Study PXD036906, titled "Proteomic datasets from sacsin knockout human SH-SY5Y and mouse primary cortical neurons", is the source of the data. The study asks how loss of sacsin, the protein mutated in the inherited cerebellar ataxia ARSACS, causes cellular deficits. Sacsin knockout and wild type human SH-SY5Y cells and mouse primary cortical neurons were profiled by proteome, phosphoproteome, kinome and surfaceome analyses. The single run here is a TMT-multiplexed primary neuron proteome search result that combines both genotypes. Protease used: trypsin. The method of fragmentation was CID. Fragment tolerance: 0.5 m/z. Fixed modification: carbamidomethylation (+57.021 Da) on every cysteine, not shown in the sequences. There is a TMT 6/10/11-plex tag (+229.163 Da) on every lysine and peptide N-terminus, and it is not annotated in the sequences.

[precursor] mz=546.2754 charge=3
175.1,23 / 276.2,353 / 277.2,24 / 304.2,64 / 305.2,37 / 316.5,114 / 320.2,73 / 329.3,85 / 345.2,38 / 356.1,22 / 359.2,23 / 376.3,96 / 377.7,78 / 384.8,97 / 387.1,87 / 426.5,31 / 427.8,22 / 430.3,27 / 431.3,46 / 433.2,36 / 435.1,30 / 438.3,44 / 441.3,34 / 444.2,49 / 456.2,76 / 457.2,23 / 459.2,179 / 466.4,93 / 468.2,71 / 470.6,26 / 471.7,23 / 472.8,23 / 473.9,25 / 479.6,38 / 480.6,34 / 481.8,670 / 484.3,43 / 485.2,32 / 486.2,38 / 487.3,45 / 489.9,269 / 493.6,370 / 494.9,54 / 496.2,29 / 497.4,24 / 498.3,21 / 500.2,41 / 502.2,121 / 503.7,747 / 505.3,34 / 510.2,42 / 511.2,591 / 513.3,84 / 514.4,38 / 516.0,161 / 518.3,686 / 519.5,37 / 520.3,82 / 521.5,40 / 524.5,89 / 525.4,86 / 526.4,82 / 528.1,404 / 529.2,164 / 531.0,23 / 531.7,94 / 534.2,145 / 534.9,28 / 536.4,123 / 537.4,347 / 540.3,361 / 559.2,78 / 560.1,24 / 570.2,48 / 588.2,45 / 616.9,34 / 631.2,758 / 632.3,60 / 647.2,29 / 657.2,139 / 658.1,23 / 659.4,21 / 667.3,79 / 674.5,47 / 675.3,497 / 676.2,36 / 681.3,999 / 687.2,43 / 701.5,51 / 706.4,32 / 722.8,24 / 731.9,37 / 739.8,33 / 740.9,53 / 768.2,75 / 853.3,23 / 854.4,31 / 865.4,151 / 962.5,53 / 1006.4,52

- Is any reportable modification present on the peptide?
  Negative.

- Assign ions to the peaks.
  175.1 -> y(1); 276.2 -> y(2); 534.2 -> y(4); 631.2 -> y(5); 768.2 -> y(6); 384.8 -> y(6) 2+; 865.4 -> y(7); 433.2 -> y(7) 2+; 962.5 -> y(8); 481.8 -> y(8) 2+; 359.2 -> b(1); 487.3 -> b(2); 675.3 -> b(4); 503.7 -> b(7) 2+; 681.3 -> b(10) 2+; 731.9 -> b(11) 2+; 387.1 -> y(3)-H2O; 459.2 -> a(2); 540.3 -> precursor-H2O 3+; 632.3 -> y(5) M+1; 676.2 -> b(4) M+1

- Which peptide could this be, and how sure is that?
  EQTSPPHPEETR (confident)

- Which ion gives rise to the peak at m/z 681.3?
  Peak at m/z 681.3, assigned b(10) 2+: the first 10 residues (EQTSPPHPEE), charge 2+.

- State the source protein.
  Zinc transporter ZIP1 (Slc39a1, Q9QZ03), residues 135 to 146.

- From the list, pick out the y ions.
  y1, y2, y4, y5, y6, y7 and y8.